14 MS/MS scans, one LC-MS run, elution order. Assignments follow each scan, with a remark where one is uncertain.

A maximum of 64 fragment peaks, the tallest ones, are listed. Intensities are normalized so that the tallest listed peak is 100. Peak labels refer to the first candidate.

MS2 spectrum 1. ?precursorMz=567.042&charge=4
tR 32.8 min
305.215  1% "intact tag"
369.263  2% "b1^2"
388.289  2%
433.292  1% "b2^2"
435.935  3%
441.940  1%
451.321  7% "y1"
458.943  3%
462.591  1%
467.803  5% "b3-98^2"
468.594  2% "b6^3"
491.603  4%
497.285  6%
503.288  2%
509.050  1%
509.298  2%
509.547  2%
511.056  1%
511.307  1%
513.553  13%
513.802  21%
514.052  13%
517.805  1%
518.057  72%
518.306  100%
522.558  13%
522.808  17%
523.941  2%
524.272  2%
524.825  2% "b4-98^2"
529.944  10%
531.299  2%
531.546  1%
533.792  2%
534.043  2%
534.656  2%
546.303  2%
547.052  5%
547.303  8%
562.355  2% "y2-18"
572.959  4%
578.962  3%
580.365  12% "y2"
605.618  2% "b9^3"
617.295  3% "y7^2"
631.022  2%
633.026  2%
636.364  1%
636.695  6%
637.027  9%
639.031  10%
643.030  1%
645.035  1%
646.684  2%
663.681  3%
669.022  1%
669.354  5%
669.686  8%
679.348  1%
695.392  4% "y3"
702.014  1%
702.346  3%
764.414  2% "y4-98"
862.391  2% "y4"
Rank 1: (tmtpro)-K(tmtpro)QS(ph)NTRS(ph)DEK(tmtpro)
Probability correct: 0.85
Chemical formula: C70[13C]21H158N20[15N]6O35P2
Explained intensity: 11%
Backbone bonds with an ion: 7 of 9

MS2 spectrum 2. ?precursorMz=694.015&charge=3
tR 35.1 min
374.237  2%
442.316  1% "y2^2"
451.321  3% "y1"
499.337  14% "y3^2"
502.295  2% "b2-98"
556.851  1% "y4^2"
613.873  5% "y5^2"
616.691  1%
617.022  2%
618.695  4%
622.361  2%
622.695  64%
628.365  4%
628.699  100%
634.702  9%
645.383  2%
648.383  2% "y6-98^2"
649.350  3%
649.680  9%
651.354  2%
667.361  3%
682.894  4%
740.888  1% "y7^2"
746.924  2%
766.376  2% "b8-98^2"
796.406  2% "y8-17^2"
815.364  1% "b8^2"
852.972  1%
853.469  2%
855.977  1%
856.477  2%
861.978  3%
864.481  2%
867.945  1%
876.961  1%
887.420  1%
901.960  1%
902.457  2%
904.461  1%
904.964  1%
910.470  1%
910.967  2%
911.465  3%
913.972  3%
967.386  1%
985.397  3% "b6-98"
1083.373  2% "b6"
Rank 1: (tmtpro)-S(ph)QSS(ph)NDNK(tmtpro)K(tmtpro)
Probability correct: 0.75
Other possibilities: (tmtpro)-S(ph)QS(ph)SNDNK(tmtpro)K(tmtpro) (confidence 0.10)
Localization is not certain.

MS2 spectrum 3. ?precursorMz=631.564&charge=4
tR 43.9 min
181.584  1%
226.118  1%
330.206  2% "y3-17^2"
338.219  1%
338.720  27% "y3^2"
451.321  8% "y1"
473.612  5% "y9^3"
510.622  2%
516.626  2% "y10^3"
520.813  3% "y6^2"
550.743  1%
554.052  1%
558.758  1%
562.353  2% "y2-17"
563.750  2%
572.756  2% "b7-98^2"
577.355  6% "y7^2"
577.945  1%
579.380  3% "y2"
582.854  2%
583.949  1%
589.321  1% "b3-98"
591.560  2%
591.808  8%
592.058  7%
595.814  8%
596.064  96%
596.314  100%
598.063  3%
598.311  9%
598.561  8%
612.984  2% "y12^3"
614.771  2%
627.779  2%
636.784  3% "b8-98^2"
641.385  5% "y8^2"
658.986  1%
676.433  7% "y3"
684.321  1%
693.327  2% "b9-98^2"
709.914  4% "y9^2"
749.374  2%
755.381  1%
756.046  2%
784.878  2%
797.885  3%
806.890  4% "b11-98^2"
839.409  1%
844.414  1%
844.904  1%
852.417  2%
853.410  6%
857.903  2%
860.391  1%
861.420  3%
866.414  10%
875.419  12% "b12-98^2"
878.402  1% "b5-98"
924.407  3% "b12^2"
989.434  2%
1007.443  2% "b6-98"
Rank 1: (tmtpro)-NTS(ph)C(cam)EEHQIINHPQK(tmtpro)
Probability correct: 0.60
Other possibilities: (tmtpro)-NT(ph)SC(cam)EEHQIINHPQK(tmtpro) (confidence 0.40)
Localization is not certain.

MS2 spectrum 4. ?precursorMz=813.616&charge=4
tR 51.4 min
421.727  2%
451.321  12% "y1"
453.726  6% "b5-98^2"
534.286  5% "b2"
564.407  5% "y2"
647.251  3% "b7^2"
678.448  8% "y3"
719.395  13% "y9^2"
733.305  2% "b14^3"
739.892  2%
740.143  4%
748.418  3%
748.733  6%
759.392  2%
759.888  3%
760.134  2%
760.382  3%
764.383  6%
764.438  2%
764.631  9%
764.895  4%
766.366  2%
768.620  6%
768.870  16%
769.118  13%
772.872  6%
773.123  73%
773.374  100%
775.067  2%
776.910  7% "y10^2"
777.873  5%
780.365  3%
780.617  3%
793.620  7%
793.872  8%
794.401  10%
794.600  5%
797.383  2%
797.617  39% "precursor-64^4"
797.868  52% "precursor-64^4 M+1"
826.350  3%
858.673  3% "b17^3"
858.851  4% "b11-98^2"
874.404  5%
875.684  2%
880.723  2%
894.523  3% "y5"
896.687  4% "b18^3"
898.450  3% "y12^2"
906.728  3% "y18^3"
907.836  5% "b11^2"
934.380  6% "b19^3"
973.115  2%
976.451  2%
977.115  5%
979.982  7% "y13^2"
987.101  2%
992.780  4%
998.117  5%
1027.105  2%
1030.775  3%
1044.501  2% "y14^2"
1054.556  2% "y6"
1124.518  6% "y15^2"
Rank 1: (tmtpro)-NDRM(ox)S(ph)C(cam)EYNEDRNIC(cam)SENLK(tmtpro)
Probability correct: 0.99
Chemical formula: C115[13C]14H210N35[15N]4O50PS3
Explained intensity: 37%
Backbone bonds with an ion: 12 of 19

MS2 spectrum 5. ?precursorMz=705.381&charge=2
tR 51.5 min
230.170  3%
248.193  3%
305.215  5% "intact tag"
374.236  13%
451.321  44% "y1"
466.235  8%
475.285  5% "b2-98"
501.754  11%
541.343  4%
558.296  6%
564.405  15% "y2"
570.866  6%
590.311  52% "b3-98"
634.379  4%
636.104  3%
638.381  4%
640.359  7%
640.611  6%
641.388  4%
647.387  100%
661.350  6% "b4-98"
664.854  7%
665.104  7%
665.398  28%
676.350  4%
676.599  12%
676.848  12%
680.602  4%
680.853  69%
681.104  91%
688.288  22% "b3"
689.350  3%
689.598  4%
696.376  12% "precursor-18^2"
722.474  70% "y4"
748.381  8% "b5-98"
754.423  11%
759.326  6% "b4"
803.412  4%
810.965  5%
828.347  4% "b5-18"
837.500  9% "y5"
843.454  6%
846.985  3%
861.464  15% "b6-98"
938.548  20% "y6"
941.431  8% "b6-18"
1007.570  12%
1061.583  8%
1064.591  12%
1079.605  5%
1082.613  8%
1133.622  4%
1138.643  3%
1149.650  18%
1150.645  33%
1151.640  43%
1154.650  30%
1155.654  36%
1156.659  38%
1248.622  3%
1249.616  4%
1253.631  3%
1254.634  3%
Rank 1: (tmtpro)-S(ph)TDASLK(tmtpro)
Probability correct: 0.99
Chemical formula: C45[13C]14H103N10[15N]4O22P
Explained intensity: 29%
Backbone bonds with an ion: 6 of 6

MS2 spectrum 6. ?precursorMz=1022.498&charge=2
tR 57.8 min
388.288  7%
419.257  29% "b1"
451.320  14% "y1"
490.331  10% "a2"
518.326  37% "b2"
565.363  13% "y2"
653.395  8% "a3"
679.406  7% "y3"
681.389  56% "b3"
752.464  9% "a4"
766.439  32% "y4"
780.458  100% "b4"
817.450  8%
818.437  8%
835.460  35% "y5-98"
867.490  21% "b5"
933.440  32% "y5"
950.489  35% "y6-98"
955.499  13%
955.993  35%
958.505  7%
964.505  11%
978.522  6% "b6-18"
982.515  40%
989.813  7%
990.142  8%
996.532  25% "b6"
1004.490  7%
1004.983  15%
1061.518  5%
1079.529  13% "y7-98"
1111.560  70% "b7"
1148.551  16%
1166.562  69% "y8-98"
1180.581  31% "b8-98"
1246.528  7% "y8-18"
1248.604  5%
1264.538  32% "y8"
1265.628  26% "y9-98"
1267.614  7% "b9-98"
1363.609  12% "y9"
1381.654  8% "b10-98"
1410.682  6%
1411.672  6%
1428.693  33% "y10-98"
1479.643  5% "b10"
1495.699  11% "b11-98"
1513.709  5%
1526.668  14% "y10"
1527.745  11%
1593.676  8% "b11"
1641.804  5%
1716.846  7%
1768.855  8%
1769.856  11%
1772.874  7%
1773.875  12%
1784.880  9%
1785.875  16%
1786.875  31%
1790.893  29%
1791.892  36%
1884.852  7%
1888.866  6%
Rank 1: (tmtpro)-NVYVSEDS(ph)SNNK(tmtpro)
Probability correct: 0.95
Chemical formula: C71[13C]14H137N18[15N]4O33P
Explained intensity: 67%
Backbone bonds with an ion: 11 of 11

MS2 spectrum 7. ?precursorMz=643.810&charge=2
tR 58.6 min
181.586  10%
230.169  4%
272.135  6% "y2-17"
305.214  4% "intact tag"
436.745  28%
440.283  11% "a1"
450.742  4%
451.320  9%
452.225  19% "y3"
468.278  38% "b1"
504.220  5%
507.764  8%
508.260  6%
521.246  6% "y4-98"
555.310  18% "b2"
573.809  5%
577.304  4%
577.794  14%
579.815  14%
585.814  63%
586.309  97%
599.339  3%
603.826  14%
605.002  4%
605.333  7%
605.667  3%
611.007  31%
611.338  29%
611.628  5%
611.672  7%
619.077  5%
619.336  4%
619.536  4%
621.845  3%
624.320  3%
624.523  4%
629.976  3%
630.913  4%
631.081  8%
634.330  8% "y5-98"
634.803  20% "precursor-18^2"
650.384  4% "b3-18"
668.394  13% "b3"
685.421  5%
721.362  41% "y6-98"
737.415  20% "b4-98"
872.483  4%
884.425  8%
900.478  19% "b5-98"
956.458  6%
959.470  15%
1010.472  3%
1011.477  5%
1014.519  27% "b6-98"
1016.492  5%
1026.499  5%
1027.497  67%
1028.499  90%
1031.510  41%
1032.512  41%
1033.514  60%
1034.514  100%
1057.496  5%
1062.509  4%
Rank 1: (tmtpro)-YSIS(ph)YNR
Probability correct: 0.99
Chemical formula: C48[13C]7H85N12[15N]2O19P
Explained intensity: 23%
Backbone bonds with an ion: 4 of 6

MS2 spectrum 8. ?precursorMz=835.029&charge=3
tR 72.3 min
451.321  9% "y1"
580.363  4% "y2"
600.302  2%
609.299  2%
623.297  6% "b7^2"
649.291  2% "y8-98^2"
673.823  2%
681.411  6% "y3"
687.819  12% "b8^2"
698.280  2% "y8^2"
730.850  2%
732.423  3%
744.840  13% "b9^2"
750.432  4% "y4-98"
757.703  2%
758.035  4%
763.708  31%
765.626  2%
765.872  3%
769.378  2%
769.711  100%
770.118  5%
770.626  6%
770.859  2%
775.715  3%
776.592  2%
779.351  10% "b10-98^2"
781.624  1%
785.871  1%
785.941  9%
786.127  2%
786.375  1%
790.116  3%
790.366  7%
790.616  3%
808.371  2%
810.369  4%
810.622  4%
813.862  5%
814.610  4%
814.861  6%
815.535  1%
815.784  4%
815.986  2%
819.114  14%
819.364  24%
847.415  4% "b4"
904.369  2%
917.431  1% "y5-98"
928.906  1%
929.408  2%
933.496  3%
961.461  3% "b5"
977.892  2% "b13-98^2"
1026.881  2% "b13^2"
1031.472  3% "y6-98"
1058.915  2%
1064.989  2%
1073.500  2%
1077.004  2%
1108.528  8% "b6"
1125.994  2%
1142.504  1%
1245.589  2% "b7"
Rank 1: (tmtpro)-YSYENFHENS(ph)S(ph)TEK(tmtpro)
Probability correct: 0.95
Chemical formula: C91[13C]14H155N21[15N]4O41P2
Explained intensity: 24%
Backbone bonds with an ion: 9 of 13

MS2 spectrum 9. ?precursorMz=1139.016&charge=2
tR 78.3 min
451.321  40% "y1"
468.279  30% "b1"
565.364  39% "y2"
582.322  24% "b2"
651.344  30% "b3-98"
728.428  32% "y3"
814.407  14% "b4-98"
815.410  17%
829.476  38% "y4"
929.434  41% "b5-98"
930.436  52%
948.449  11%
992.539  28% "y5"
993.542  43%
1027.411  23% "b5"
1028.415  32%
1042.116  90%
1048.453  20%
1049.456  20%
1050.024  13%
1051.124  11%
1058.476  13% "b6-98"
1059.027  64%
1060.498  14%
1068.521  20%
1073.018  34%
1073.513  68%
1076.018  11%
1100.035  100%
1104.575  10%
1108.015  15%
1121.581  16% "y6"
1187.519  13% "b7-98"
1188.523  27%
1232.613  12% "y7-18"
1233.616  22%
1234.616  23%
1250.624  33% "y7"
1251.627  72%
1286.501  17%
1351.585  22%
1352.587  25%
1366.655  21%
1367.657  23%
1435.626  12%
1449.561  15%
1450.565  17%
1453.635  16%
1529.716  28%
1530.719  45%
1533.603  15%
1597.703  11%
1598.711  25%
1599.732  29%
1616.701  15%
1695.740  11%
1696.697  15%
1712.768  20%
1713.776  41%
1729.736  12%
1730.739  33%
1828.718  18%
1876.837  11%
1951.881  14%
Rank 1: (tmtpro)-YNS(ph)YDEEYTYNK(tmtpro)
Probability correct: 0.99
Chemical formula: C87[13C]14H144N17[15N]4O36P
Explained intensity: 25%
Backbone bonds with an ion: 9 of 11

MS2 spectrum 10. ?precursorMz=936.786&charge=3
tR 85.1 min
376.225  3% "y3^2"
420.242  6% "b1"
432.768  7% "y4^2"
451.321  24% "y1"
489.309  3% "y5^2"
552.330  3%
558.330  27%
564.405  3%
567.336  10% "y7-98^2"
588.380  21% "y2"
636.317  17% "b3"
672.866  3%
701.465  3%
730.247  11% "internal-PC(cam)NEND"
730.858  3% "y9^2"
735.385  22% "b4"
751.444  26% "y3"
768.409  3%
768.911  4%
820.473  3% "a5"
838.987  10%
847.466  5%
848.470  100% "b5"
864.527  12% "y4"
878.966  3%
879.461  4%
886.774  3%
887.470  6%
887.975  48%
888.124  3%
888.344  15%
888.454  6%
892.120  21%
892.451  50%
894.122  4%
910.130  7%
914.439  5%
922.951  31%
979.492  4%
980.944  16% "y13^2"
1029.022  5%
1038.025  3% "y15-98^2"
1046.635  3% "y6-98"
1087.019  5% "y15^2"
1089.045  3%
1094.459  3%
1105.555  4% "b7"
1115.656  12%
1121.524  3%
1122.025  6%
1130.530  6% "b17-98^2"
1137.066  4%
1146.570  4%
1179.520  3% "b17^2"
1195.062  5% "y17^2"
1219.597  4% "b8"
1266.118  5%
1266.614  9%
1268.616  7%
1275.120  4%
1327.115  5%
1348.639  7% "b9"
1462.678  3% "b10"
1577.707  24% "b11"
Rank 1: (tmtpro)-DTDVLPC(cam)NENDSS(ph)IIYHK(tmtpro)
Probability correct: 0.70
Other possibilities: (tmtpro)-DTDVLPC(cam)NENDS(ph)SIIYHK(tmtpro) (confidence 0.25)
Localization is not certain.

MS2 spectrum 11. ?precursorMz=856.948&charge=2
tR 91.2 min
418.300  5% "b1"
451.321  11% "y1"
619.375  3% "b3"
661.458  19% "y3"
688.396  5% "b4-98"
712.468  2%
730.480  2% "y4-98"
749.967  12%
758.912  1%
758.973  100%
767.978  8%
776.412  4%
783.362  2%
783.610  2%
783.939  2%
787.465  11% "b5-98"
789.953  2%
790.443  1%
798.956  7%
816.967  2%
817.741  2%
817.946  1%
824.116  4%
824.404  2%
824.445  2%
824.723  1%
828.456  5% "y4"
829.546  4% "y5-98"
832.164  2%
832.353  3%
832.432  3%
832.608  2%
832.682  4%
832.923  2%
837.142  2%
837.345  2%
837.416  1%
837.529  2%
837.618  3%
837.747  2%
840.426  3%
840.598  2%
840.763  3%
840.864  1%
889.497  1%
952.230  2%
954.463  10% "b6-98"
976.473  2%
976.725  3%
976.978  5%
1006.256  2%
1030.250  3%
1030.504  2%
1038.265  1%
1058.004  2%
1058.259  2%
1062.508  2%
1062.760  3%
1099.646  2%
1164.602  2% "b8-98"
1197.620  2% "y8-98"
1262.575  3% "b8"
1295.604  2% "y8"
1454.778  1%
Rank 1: (tmtpro)-ISNS(ph)VS(ph)PLK(tmtpro)
Probability correct: 0.98
Chemical formula: C57[13C]14H125N13[15N]4O26P2
Explained intensity: 27%
Backbone bonds with an ion: 5 of 8

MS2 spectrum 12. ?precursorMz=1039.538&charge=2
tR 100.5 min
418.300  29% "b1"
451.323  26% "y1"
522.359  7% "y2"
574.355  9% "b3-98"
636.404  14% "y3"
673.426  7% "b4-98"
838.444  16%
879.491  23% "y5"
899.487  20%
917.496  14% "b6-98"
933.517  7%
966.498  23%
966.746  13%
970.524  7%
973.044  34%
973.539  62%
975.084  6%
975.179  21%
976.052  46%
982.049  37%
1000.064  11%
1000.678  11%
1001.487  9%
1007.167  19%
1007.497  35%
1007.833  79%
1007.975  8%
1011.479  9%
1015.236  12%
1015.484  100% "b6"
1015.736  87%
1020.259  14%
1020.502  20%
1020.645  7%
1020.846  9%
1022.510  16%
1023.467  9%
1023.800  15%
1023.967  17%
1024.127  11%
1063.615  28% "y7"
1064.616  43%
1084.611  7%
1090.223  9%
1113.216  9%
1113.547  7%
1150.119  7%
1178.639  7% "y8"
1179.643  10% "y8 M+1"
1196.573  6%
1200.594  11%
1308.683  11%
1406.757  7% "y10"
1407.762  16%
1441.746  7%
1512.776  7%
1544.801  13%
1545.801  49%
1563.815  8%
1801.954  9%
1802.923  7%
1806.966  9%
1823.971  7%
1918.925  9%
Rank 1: (tmtpro)-LSS(ph)VEDAINENAK(tmtpro)
Probability correct: 0.75
Other possibilities: (tmtpro)-LS(ph)SVEDAINENAK(tmtpro) (confidence 0.25)
Localization is not certain.

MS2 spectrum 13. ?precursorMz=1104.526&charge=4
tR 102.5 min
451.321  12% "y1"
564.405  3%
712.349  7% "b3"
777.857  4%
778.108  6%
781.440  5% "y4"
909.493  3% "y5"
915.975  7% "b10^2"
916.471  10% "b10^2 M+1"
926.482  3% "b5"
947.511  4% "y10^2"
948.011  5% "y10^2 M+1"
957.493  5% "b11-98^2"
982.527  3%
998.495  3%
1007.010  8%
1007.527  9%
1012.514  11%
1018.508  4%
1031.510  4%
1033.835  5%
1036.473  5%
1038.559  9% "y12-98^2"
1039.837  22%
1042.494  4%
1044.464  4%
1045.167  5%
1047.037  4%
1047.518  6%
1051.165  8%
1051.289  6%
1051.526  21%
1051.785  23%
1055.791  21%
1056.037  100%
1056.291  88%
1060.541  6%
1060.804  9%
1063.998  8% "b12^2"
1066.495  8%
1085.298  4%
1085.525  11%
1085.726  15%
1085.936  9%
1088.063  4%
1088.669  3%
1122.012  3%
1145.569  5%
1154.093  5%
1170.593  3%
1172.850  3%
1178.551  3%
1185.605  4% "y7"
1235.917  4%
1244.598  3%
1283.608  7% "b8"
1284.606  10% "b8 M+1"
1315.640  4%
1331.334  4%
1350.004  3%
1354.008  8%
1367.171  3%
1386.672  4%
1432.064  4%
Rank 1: (tmtpro)-YEDTINQDK(tmtpro)DT(ph)DDIS(ph)FK(tmtpro)EFEQSNEK(tmtpro)
Probability correct: 0.90
Chemical formula: C161[13C]28H294N36[15N]8O71P2
Explained intensity: 16%
Backbone bonds with an ion: 10 of 24

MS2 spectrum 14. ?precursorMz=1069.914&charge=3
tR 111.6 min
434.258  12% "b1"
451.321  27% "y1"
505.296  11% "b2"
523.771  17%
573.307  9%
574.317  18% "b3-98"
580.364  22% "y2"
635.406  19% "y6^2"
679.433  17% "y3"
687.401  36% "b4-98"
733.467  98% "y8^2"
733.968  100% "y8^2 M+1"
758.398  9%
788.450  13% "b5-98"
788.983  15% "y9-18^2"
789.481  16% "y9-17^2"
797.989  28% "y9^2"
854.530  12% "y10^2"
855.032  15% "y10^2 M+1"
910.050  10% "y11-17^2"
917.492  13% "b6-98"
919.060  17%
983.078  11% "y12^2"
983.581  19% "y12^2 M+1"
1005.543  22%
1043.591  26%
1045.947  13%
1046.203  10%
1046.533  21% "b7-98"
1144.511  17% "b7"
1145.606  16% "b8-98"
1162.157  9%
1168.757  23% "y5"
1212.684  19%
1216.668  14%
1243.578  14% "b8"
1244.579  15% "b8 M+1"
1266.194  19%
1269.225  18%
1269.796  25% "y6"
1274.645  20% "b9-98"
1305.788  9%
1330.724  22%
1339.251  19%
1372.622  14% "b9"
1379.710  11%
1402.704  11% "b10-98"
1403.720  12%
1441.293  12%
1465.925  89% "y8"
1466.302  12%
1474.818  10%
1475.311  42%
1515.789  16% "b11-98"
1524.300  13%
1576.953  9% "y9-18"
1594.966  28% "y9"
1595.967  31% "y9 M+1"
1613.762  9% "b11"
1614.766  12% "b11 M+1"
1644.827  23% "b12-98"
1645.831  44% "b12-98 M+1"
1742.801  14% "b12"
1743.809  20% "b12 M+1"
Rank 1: (tmtpro)-EAS(ph)ITEEVEQIEPVTGK(tmtpro)VEK(tmtpro)
Probability correct: 0.70
Other possibilities: (tmtpro)-EASIT(ph)EEVEQIEPVTGK(tmtpro)VEK(tmtpro) (confidence 0.25)
Localization is not certain.

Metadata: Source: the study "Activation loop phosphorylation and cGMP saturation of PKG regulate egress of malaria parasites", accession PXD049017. Sample from Plasmodium falciparum 3D7. Conditions of this sample: strain: 3D7; material: schizonts; treatment: compound 2 for 2 h then washout for 15 min; extract: phosphopeptides (SMOAC TiO2 and Fe-NTA), high pH reversed-phase fraction; tmt mix: PKG-GFP control, pkg T695A and pkg T695E lines (rapamycin treated), 3 biological x 2 technical replicates; fraction: 4. Proteolytic enzyme: trypsin. Which instrument and fragmentation? Orbitrap Eclipse and CID.